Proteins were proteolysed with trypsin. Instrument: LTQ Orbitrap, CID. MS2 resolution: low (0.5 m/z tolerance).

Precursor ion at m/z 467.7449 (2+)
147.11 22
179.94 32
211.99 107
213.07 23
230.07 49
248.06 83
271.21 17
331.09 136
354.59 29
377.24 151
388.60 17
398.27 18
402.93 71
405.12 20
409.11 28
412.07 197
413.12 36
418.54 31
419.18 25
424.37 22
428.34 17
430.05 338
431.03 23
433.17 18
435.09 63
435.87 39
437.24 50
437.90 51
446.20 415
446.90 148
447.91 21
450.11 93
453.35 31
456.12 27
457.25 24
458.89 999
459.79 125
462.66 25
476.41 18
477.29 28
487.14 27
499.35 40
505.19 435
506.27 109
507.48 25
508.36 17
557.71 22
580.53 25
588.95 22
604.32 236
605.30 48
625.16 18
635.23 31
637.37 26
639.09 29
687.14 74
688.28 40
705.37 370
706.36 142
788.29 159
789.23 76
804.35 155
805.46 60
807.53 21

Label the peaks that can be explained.
147.11,y1
248.06,y2
377.24,y3
505.19,y4
604.32,y5
705.37,y6
804.35,y7
331.09,b3
430.05,b4
788.29,b7
487.14,y4-H2O
211.99,b2-H2O
412.07,b4-H2O
458.89,p-H2O++
413.12,b4-H2O isotope
431.03,b4 isotope
506.27,y4 isotope
605.30,y5 isotope
706.36,y6 isotope
789.23,b7 isotope
805.46,y7 isotope

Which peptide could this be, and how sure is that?
[Carbamyl]-SVTVQETK
Estimated confidence: fairly confident, 85%